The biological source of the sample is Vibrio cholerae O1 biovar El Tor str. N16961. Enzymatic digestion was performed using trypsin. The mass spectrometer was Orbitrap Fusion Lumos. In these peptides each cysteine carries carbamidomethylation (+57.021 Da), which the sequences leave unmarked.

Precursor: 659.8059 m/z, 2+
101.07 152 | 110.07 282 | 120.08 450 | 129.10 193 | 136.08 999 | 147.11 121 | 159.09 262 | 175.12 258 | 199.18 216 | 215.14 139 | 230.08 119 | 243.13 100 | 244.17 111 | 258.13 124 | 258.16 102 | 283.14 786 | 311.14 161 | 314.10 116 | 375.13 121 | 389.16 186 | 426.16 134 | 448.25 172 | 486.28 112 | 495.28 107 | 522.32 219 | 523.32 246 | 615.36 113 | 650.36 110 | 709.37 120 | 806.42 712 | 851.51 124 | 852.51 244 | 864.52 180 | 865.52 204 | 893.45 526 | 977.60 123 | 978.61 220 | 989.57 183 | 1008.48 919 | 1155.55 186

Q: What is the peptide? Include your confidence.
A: {"YFDSPNFSVSR": 0.99}

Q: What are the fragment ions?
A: y1 +R 175.12; y4 +SVS 448.25; y6 +NF 709.37; y7 +P 806.42; y8 +S 893.45; y9 +D 1008.48; y10 +F 1155.55; b2 +YF 311.14; b3 +D 426.16; a2 283.14; immonium F 120.08; immonium Y 136.08